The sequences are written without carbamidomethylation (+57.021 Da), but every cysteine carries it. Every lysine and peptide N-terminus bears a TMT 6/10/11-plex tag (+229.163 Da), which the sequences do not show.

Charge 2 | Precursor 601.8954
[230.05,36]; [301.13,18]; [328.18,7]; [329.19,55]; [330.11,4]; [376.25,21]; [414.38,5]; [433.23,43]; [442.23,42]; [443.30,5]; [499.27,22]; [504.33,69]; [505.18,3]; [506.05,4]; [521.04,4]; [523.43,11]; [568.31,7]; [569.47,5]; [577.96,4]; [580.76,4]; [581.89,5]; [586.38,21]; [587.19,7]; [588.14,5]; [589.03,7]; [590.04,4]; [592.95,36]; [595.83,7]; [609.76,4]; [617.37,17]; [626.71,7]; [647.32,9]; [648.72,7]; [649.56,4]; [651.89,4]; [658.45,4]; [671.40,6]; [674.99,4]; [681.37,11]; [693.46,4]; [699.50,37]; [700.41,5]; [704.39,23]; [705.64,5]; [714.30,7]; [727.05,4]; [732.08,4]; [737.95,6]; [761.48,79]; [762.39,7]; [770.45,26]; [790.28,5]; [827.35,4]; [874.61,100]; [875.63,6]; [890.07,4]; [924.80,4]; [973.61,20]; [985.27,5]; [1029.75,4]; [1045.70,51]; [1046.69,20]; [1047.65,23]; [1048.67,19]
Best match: VLGSIAGK 99%
Modified residues: only the fixed ones | Formula: C49[13C]8H101N11[15N]2O14 | Calculated mass: 1201.7800 Da | Taxon: Homo sapiens | Observed mass: 1201.776 Da | Residues whose order the peaks leave open: none
Labelled peaks: a1+ at 301.13, b1+ at 329.19, y1+ at 376.25, a2+ at 414.38, y2+ at 433.23, b2+ at 442.23, b2+ isotope at 443.30, b3+ at 499.27, y3+ at 504.33, y3+ isotope at 505.18, b4-H2O+ at 568.31, b4+ at 586.38, b4+ isotope at 587.19, prec-H2O++ at 592.95, y4+ at 617.37, a5+ at 671.40, b5-H2O+ at 681.37, b5+ at 699.50, b5+ isotope at 700.41, y5+ at 704.39, y6+ at 761.48, y6+ isotope at 762.39, b6+ at 770.45, y7+ at 874.61, y7+ isotope at 875.63

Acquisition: The analysed material came from Homo sapiens. Digestion was done with trypsin. The instrument in this experiment was Orbitrap Fusion; ions were fragmented by CID. The fragment scans are low resolution (about ±0.5 m/z).